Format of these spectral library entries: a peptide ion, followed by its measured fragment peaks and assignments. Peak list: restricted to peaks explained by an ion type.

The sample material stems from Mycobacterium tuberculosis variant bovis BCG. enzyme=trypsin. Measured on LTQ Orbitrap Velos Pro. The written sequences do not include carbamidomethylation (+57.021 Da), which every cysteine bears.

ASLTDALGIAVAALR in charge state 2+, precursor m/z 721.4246
359.2412 18 y3
430.2734 29 y4
488.2291 3 b5
529.3430 42 y5
559.2742 6 b6
600.3882 62 y6
642.3791 4 y13(2+)
654.3213 24 b7-18
672.3359 37 b7
753.4575 3 y8-17
770.5036 100 y8
954.6050 11 y10
984.5752 2 a11
1012.5629 16 b11
1069.6240 12 y11
1083.5995 17 b12
1154.6428 9 b13
1267.7314 4 b14
Assignment confidence: almost certain